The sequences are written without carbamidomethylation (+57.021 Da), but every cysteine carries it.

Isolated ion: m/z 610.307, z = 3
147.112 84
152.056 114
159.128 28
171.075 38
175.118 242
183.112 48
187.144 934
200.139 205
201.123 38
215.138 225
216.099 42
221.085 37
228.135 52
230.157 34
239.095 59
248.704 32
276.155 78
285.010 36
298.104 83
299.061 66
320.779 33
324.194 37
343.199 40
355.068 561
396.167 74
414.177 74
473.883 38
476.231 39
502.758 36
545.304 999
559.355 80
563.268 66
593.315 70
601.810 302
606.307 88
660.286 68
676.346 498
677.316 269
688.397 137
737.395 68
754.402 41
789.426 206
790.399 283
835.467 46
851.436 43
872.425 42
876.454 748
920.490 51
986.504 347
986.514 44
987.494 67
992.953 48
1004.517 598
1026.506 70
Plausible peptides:
1. EFHPLLNSTLNSAEEK, 90%
Chemical formula: C80H125N21O28; Monoisotopic mass: 1827.9003 Da; Protein: Perilipin-1 homolog (plin-1, A8WHP8); Species: Caenorhabditis elegans; Order not fixed by the main ion series: E1-H3, P4-L6, S8-T9, A13-E14
Peaks accounted for: 147.112 = y_1 | 276.155 = y_2 | 476.231 = y_4 | 563.268 = y_5 | 677.316 = y_6 | 790.399 = y_7 | 414.177 = b_3 | 737.395 = b_6 | 851.436 = b_7 | 660.286 = y_6-NH3 | 396.167 = b_3-H2O | 606.307 = b_5-H2O

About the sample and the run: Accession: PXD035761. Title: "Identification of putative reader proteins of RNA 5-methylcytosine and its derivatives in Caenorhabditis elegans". The sample under study is from Caenorhabditis elegans. The sample: material: whole worm lysate, RNA bait pulldown; time: gravid adult; medium: NGM plates with E. coli HB101. The digest was prepared with trypsin. Note that the instrument was Q Exactive. Processing: isotope clusters collapsed and converted to charge 1; other peaks left as measured.